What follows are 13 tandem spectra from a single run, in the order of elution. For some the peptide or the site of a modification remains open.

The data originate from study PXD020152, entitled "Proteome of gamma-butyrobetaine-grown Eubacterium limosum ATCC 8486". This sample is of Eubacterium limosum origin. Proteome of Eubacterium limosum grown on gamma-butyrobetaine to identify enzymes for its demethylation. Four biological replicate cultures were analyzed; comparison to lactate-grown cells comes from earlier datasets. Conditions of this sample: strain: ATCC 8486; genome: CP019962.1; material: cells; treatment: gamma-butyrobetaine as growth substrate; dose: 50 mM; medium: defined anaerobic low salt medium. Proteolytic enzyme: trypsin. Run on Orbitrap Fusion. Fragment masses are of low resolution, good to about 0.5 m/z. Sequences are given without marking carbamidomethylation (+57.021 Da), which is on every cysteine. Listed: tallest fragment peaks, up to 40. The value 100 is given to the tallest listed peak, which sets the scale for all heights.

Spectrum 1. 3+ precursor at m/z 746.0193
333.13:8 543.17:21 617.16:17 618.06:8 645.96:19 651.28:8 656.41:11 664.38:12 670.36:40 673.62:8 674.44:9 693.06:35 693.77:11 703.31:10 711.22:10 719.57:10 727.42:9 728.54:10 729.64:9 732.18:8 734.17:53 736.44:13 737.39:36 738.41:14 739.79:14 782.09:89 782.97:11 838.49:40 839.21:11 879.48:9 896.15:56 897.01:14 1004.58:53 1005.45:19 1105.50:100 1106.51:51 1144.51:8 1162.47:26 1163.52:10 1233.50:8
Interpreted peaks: [(617.16, "y10++"), (673.62, "y11++"), (782.09, "y13++"), (838.49, "y14++"), (896.15, "y15++"), (651.28, "y16+++"), (1004.58, "y17++"), (670.36, "y17+++"), (703.31, "y18+++"), (1105.50, "b10"), (543.17, "b5-H2O"), (656.41, "b6-H2O"), (1106.51, "b10 M+1")]
Peptide matches:
1. EVGCDLSENTIVDEKDEKR [90%]
Elemental formula: C90H150N26O38S; Error: +1.6 ppm; Cleavages seen: 9 of 18; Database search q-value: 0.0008

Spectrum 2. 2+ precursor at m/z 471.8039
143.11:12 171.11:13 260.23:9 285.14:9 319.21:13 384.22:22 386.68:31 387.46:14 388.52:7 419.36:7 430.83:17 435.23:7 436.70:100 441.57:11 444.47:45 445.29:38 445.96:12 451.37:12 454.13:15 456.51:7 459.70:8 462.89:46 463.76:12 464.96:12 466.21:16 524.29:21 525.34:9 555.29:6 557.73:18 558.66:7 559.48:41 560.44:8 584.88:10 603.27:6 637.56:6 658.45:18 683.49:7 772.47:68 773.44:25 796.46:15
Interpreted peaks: [(260.23, "y2"), (559.48, "y5"), (658.45, "y6"), (772.47, "y7"), (386.68, "y7++"), (171.11, "b2"), (285.14, "b3"), (384.22, "b4"), (683.49, "b7"), (796.46, "b8"), (454.13, "b5-NH3"), (143.11, "a2"), (462.89, "parent-H2O++"), (560.44, "y5 M+1"), (773.44, "y7 M+1")]
Peptide matches:
1. GINVSIVLK [99%]
Elemental formula: C43H79N11O12; Error: +2.4 ppm; Cleavages seen: 5 of 8; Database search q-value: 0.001

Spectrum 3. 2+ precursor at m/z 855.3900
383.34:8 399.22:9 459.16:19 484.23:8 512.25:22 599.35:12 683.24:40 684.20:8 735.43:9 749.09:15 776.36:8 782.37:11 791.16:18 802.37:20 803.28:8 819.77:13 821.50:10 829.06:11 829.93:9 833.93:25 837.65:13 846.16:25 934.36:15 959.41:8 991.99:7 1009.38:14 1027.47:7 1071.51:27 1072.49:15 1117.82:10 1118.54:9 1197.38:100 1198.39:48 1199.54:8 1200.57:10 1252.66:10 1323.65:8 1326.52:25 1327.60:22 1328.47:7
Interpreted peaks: [(683.24, "y7"), (782.37, "y8"), (1200.57, "y12"), (1027.47, "b10"), (1009.38, "b10-H2O"), (684.20, "y7 M+1")]
Peptide matches:
1. TSFSSMSEAVGSYTAGK [60%]
2. none of these [40%]

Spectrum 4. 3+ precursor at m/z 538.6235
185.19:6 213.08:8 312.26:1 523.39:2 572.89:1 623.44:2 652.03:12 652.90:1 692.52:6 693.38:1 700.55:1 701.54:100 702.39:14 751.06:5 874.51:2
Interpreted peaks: [(652.03, "y12++"), (701.54, "y13++"), (751.06, "y14++"), (213.08, "b2"), (312.26, "b3"), (692.52, "y13-H2O++"), (185.19, "a2")]
Peptide matches:
1. IVVGTVFDDIHDVGK [90%]
Elemental formula: C73H116N18O23; Error: +1.6 ppm; Cleavages seen: 3 of 14; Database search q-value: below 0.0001

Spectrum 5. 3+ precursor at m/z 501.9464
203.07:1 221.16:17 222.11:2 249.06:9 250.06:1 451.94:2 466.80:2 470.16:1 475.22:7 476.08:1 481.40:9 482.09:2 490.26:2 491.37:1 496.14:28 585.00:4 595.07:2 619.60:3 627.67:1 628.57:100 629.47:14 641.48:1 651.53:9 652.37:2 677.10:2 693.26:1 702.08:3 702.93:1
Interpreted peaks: [(585.00, "y10++"), (628.57, "y11++"), (702.08, "y12++"), (249.06, "b2"), (619.60, "y11-H2O++"), (481.40, "b4-H2O"), (221.16, "a2"), (496.14, "parent-H2O+++")]
Peptide matches:
1. TFSYPVLLLHGEK [90%]
Elemental formula: C72H110N16O19; Error: +2.7 ppm; Cleavages seen: 3 of 12; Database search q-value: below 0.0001

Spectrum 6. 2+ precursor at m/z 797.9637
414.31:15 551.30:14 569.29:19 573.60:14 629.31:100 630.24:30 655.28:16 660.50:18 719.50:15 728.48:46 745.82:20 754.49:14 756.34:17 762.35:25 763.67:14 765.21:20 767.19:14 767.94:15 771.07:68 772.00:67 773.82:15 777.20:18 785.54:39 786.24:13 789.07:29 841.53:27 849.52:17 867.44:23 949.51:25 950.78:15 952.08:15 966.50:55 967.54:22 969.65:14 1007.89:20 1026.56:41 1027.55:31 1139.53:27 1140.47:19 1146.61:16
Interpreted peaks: [(629.31, "y7"), (728.48, "y8"), (841.53, "y9"), (969.65, "y10"), (1026.56, "y11"), (1139.53, "y12"), (569.29, "b5"), (754.49, "b7"), (867.44, "b8"), (966.50, "b9"), (551.30, "b5-H2O"), (849.52, "b8-H2O"), (949.51, "b9-NH3"), (789.07, "parent-H2O++"), (630.24, "y7 M+1"), (967.54, "b9 M+1"), (1027.55, "y11 M+1"), (1140.47, "y12 M+1")]
Peptide matches:
1. ENVIIGQLVPAGTGVK [90%]
Elemental formula: C71H123N19O22; Error: +2.4 ppm; Cleavages seen: 6 of 15; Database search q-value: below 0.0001; From protein: DNA-directed RNA polymerase subunit beta' (rpoC, A0ABT5US91)

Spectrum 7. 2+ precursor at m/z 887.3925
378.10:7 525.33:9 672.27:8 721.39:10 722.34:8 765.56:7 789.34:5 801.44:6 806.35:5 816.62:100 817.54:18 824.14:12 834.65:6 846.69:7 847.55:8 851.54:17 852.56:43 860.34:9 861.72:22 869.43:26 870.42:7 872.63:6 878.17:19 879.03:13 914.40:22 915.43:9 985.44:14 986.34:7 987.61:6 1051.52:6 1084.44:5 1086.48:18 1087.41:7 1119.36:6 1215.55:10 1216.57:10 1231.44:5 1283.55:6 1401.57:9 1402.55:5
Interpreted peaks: [(378.10, "y4"), (525.33, "y5"), (672.27, "y6"), (914.40, "y8"), (985.44, "y9"), (1086.48, "y10"), (1215.55, "y11"), (1401.57, "y12"), (765.56, "y13++"), (789.34, "b6"), (860.34, "b7"), (1084.44, "b9-H2O"), (1231.44, "b10-H2O"), (878.17, "parent-H2O++"), (915.43, "y8 M+1"), (986.34, "y9 M+1"), (1087.41, "y10 M+1"), (1402.55, "y12 M+1")]
Peptide matches:
1. EDQWETANQFFGSSK [99%]
Elemental formula: C78H108N20O28; Error: +3.5 ppm; Cleavages seen: 9 of 14; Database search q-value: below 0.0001

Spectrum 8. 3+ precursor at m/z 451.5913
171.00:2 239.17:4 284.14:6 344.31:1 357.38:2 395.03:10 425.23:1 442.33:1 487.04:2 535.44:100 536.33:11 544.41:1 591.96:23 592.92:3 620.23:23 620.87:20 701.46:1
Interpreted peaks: [(487.04, "y8++"), (535.44, "y9++"), (357.38, "y9+++"), (591.96, "y10++"), (395.03, "y10+++"), (620.23, "y11++"), (171.00, "b2")]
Peptide matches:
1. LGLPGFHLEIEK [90%]
Elemental formula: C64H101N15O17; Error: +1.5 ppm; Cleavages seen: 4 of 11; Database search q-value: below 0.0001

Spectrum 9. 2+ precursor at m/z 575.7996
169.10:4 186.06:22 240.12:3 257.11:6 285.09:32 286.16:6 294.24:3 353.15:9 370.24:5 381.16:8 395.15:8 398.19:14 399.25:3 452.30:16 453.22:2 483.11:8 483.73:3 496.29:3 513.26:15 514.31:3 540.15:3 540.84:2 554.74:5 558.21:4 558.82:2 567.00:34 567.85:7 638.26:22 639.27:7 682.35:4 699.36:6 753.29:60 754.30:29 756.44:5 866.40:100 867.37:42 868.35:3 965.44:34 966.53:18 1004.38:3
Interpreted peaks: [(294.24, "y2"), (395.15, "y3"), (452.30, "y4"), (638.26, "y5"), (753.29, "y6"), (866.40, "y7"), (965.44, "y8"), (540.15, "y9++"), (186.06, "b2"), (285.09, "b3"), (398.19, "b4"), (513.26, "b5"), (699.36, "b6"), (756.44, "b7"), (1004.38, "b9"), (169.10, "b2-NH3"), (381.16, "b4-NH3"), (496.29, "b5-NH3"), (682.35, "b6-NH3"), (257.11, "a3"), (370.24, "a4"), (567.00, "parent-H2O++"), (399.25, "b4 M+1"), (453.22, "y4 M+1"), (514.31, "b5 M+1"), (639.27, "y5 M+1"), (754.30, "y6 M+1"), (867.37, "y7 M+1"), (966.53, "y8 M+1")]
Peptide matches:
1. ANVLDWGTFK [99%]
Elemental formula: C54H79N13O15; Error: +2.4 ppm; Cleavages seen: 9 of 9; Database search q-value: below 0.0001

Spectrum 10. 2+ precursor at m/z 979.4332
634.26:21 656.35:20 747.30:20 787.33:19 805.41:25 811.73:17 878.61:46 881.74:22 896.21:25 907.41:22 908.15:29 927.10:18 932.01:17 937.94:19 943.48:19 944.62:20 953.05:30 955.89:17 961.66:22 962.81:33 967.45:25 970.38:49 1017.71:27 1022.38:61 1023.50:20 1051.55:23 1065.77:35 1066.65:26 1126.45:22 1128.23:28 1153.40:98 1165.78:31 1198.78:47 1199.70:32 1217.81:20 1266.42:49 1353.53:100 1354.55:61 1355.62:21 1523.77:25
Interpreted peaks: [(634.26, "y6"), (747.30, "y7"), (907.41, "y8"), (1022.38, "y9"), (1153.40, "y10"), (1266.42, "y11"), (1353.53, "y12"), (1523.77, "y14"), (878.61, "y16++"), (805.41, "b8"), (1051.55, "b10"), (787.33, "b8-H2O"), (970.38, "parent-H2O++"), (1023.50, "y9 M+1"), (1354.55, "y12 M+1")]
Peptide matches:
1. TTTMGISLMDCIDADGEK [99%]
Elemental formula: C78H132N20O32S3; Error: +2.0 ppm; Cleavages seen: 9 of 17; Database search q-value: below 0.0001

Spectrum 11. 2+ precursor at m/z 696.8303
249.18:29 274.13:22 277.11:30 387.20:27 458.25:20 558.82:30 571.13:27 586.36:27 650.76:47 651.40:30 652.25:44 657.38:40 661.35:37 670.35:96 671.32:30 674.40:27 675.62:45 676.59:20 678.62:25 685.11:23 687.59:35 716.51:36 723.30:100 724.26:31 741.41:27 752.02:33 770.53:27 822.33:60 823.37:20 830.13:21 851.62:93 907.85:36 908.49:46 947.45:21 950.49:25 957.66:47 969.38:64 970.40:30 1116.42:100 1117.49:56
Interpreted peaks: [(652.25, "y6"), (723.30, "y7"), (822.33, "y8"), (969.38, "y9"), (1116.42, "y10"), (558.82, "y10++"), (277.11, "b2"), (571.13, "b4"), (670.35, "b5"), (741.41, "b6"), (274.13, "y3-NH3"), (249.18, "a2"), (687.59, "parent-H2O++"), (671.32, "b5 M+1"), (724.26, "y7 M+1"), (823.37, "y8 M+1"), (970.40, "y9 M+1"), (1117.49, "y10 M+1")]
Peptide matches:
1. YLFFVADMDSGK [90%]
Elemental formula: C65H93N13O19S; Error: +2.1 ppm; Cleavages seen: 5 of 11; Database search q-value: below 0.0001; From protein: Endolytic murein transglycosylase (mltG, A0AAC9W284)

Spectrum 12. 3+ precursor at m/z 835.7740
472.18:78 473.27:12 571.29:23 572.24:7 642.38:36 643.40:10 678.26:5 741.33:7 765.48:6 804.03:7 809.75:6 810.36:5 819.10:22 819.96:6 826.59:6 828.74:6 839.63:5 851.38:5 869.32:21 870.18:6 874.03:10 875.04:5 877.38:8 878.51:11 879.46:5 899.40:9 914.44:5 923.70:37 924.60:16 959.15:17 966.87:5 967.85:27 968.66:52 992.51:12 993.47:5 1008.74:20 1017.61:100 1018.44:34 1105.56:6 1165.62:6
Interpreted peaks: [(472.18, "y4"), (571.29, "y5"), (642.38, "y6"), (899.40, "y9"), (819.10, "y16++"), (869.32, "b8"), (804.03, "b15++"), (967.85, "b19++"), (1017.61, "b20++"), (851.38, "b8-H2O"), (923.70, "b18-H2O++"), (959.15, "b19-H2O++"), (1008.74, "b20-H2O++"), (874.03, "b17-H2O++ or y18-H2O++"), (473.27, "y4 M+1"), (572.24, "y5 M+1"), (643.40, "y6 M+1"), (870.18, "b8 M+1")]
Peptide matches:
1. VTVDYYGAPTAINQLASVAVPEAR [90%]
Elemental formula: C112H177N29O36; Error: +3.6 ppm; Cleavages seen: 5 of 23; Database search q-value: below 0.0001; From protein: Ribosome-recycling factor (frr, A0AAC9QXQ1)

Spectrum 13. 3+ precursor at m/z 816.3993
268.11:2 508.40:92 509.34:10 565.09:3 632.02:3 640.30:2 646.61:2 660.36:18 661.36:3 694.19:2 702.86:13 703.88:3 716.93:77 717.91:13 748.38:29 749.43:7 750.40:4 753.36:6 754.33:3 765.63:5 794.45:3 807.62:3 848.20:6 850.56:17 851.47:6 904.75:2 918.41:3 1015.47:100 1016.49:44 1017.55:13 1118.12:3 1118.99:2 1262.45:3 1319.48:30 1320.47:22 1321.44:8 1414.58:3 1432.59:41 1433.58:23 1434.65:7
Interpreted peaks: [(748.38, "y6"), (918.41, "y8"), (1015.47, "y9"), (508.40, "y9++"), (268.11, "b3"), (640.30, "b6"), (753.36, "b7"), (1262.45, "b11"), (1319.48, "b12"), (660.36, "b12++"), (1432.59, "b13"), (716.93, "b13++"), (850.56, "b16++"), (1414.58, "b13-H2O"), (749.43, "y6 M+1"), (754.33, "b7 M+1"), (1016.49, "y9 M+1"), (1320.47, "b12 M+1"), (1433.58, "b13 M+1")]
Peptide matches:
1. GLPDEQICDYAGIPGIPEFLDK [90%]
Elemental formula: C110H167N25O36S; Error: +1.4 ppm; Cleavages seen: 8 of 21; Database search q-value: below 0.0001